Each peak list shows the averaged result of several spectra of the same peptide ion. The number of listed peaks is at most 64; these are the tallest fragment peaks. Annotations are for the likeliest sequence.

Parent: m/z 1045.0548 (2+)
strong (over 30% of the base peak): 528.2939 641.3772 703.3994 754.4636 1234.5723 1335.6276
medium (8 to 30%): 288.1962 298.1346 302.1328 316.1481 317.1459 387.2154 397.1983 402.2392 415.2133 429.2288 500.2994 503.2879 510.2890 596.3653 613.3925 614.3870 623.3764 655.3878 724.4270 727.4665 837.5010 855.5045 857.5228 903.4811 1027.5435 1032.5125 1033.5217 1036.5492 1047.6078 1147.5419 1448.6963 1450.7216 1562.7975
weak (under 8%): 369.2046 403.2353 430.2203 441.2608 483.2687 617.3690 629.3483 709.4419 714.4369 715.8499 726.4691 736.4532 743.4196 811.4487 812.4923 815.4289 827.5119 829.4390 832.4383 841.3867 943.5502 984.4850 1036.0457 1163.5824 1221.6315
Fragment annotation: [(288.1962, "y_2+"), (298.1346, "b_3-H2O+"), (302.1328, "internal-SDV"), (316.1481, "b_3+"), (387.2154, "a_4+"), (397.1983, "b_4-H2O+"), (402.2392, "y_3+"), (415.2133, "b_4+"), (441.2608, "internal-DVLL"), (500.2994, "a_5+"), (503.2879, "y_4+"), (510.2890, "b_5-H2O+"), (528.2939, "b_5+"), (641.3772, "b_6+"), (703.3994, "y_6+"), (715.8499, "y_13-H2O++"), (726.4691, "a_7+"), (736.4532, "b_7-H2O+"), (754.4636, "b_7+"), (827.5119, "a_8+"), (832.4383, "y_7+"), (837.5010, "b_8-H2O+"), (855.5045, "b_8+"), (903.4811, "y_8+"), (1032.5125, "y_9+"), (1033.5217, "y_9+ M+1"), (1036.0457, "prec-H2O++"), (1147.5419, "y_10+"), (1234.5723, "y_11+"), (1335.6276, "y_12+"), (1448.6963, "y_13+")]
Proposed sequence: LSDVLLLTSDEAESLTNIR - secure
Elemental formula: C89H153N23O34 | Explained intensity: 70% | Bond coverage: 14 of 18 | Residues whose order the peaks leave open: L1-D3, S14-L15, I18-R19

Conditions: The sample was prepared from Zea mays. Fragmentation mode: CID.